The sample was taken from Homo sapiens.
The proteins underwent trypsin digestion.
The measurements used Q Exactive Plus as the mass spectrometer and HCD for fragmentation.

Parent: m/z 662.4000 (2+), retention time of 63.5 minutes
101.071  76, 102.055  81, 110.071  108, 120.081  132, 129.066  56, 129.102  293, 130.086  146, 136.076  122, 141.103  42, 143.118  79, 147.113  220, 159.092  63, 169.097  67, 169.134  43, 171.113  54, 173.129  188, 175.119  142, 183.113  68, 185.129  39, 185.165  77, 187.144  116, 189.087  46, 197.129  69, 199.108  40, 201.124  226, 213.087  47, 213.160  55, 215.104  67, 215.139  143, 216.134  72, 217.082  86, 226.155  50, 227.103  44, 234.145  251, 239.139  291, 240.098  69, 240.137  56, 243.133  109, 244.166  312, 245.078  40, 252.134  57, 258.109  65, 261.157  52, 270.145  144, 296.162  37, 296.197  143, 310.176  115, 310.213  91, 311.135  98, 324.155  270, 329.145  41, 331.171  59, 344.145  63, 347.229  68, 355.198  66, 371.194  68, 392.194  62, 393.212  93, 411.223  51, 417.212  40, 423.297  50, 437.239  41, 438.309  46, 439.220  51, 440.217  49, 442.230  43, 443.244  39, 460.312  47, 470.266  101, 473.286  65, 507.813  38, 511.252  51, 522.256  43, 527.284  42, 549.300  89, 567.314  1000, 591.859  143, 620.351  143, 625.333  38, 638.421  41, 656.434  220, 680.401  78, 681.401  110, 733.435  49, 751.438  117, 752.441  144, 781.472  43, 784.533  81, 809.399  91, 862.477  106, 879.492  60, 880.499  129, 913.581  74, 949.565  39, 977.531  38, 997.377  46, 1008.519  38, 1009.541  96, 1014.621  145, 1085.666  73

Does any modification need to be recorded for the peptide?
Yes, it has formylation on the N-terminus.

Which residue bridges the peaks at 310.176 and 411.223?
The gap equals 101.047 and corresponds to threonine (T), which has a residue mass of 101.048.

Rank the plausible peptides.
[+27.9949]-LPATEKPVLLSK (0.90)

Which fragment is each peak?
* 102.06 = immonium E
* 129.10 = y1-H2O
* 130.09 = y1-NH3
* 147.11 = y1
* 216.13 = y2-H2O
* 234.15 = y2
* 239.14 = b2
* 252.13 = int. PAT-H2O
* 270.15 = int. PAT
* 310.18 = b3
* 310.21 = int. PVL
* 347.23 = y3
* 355.20 = int. EKP
* 393.21 = b4-H2O
* 411.22 = b4
* 423.30 = int. PVLL
* 438.31 = int. KPVL
* 460.31 = y4
* 507.81 = y9²⁺
* 522.26 = b5-H2O
* 527.28 = int. PATEK
* 591.86 = y11²⁺
* 638.42 = y6-H2O
* 656.43 = y6
* 784.53 = y7
* 1014.62 = y9
* 1085.67 = y10

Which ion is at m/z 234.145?
Assignment for m/z 234.145: y2, i.e. the last 2 residues (SK), charge 1+.